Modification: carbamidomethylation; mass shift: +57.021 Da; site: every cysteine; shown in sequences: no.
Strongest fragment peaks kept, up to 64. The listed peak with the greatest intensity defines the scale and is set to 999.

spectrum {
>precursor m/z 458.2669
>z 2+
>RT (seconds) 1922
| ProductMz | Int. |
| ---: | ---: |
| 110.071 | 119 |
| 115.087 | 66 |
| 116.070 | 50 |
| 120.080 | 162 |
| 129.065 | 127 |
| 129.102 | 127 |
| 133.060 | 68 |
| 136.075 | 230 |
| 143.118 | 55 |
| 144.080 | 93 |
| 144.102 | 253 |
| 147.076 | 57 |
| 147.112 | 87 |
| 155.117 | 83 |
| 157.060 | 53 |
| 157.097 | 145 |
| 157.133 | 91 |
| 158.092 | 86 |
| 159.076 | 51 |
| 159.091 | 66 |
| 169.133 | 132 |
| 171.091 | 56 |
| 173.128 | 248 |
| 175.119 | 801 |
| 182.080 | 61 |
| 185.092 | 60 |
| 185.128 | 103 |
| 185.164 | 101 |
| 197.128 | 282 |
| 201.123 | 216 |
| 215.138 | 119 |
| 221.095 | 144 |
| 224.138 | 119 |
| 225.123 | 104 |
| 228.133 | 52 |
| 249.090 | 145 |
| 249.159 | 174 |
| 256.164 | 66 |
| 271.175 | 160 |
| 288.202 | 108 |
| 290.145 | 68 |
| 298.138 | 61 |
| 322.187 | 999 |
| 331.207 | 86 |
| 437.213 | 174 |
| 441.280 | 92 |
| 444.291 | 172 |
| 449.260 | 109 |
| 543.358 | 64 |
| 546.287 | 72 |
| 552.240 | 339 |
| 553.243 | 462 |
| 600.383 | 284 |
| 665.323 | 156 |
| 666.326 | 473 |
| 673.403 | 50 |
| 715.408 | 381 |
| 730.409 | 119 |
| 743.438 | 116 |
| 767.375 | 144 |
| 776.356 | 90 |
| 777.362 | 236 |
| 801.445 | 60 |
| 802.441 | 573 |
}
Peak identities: 175.119 (y1), 331.207 (y3), 444.291 (y4), 543.358 (y5), 600.383 (y6), 715.408 (y7), 802.441 (y8), 201.123 (b2), 158.092 (y1-17), 298.138 (b3-18), 173.128 (a2), 449.260 (precursor-18(2+))
Plausible peptides: {"LSDGVLGVR": "very high, 99%"}
Monoisotopic mass: 914.5185 Da
Precursor error: +0.8 ppm
Matched intensity: 29%
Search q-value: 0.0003
Neutral mass: 914.519 Da

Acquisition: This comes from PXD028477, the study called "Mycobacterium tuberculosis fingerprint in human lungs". Organisms in this study: Homo sapiens and Mycobacterium tuberculosis H37Rv. The sample: material: exhaled breath condensate; extract: total protein, trypsin digest. Protease for the digest: trypsin. Data were collected on Q Exactive HF-X.